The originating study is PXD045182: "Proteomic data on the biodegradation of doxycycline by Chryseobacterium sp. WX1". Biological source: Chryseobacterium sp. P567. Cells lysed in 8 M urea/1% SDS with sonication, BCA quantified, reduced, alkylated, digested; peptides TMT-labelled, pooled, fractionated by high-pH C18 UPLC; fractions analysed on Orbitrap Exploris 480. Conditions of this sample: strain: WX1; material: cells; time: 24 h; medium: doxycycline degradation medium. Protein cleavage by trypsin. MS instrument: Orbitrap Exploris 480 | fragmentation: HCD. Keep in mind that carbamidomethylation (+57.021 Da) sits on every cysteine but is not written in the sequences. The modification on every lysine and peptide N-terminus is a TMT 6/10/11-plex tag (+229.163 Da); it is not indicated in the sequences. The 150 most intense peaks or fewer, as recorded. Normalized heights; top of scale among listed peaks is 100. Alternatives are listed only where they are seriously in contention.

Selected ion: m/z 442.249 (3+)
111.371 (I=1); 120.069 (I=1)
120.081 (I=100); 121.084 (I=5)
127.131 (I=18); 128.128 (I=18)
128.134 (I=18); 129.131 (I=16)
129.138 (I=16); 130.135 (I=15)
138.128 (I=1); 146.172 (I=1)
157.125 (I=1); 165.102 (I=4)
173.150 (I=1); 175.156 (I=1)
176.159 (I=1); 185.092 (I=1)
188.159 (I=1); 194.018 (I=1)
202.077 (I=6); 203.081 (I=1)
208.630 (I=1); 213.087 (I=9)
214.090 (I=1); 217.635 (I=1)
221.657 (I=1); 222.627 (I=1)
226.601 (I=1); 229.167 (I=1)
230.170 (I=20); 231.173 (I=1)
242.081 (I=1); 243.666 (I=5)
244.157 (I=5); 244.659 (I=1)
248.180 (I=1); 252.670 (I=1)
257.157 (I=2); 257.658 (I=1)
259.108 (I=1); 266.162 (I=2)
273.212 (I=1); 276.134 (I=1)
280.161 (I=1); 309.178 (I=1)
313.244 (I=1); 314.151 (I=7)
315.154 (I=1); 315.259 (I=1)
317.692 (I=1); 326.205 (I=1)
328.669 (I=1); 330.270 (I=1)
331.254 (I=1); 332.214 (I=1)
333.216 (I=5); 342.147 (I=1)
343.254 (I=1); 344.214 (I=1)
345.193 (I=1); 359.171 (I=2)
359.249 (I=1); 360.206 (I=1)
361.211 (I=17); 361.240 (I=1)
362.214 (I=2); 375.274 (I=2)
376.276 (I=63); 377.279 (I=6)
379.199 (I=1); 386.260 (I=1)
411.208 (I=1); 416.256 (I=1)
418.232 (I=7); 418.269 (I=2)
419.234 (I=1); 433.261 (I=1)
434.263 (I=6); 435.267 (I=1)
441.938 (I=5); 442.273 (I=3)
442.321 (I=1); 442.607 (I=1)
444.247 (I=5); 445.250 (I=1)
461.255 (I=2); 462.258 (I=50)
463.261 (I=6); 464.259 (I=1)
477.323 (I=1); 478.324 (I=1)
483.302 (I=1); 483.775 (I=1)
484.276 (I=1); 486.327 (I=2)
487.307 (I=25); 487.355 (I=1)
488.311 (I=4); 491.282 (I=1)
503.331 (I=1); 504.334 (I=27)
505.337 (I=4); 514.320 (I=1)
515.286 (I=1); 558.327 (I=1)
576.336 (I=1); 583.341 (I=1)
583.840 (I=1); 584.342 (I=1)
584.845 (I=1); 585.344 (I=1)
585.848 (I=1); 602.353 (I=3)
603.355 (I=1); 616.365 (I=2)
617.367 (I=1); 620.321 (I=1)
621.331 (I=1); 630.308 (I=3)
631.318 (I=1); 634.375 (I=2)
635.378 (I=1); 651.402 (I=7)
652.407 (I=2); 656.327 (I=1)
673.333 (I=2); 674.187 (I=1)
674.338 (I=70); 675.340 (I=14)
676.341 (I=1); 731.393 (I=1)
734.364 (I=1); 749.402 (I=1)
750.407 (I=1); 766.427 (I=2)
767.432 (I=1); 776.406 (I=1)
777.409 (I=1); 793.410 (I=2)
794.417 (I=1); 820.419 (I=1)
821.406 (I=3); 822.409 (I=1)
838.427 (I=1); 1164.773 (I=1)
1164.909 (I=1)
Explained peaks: 120.081 = immonium F, 121.084 = immonium F M+1, 127.131 = reporter ion, 128.128 = reporter ion, 128.134 = reporter ion, 129.131 = reporter ion, 129.138 = reporter ion, 130.135 = reporter ion, 185.092 = PD-CO internal, 213.087 = PD internal, 214.090 = PD internal M+1, 230.170 = intact tag, 231.173 = intact tag M+1, 244.157 = y2-NH3++, 244.659 = y2-NH3++ M+1, 252.670 = y2++, 276.134 = FQ internal, 317.692 = y3-NH3++, 326.205 = y3++, 333.216 = a1+, 359.249 = y1-NH3+, 361.211 = b1+, 362.214 = b1+ M+1, 376.276 = y1+, 377.279 = y1+ M+1, 434.263 = a2+, 435.267 = a2+ M+1, 444.247 = b2-H2O+, 445.250 = b2-H2O+ M+1, 462.258 = b2+, 463.261 = b2+ M+1, 464.259 = b2+ M+2, 486.327 = y2-H2O+, 487.307 = y2-NH3+, 488.311 = y2-NH3+ M+1, 504.334 = y2+, 505.337 = y2+ M+1, 634.375 = y3-NH3+, 635.378 = y3-NH3+ M+1, 651.402 = y3+, 652.407 = y3+ M+1, 656.327 = b4-H2O+, 674.338 = b4+, 675.340 = b4+ M+1, 676.341 = b4+ M+2, 749.402 = y4-NH3+, 750.407 = y4-NH3+ M+1, 766.427 = y4+, 767.432 = y4+ M+1, 793.410 = a5+, 794.417 = a5+ M+1, 821.406 = b5+, 822.409 = b5+ M+1
Proposed peptides:
* MTPDFQK	99%
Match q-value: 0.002 | Residues the ladder does not order: none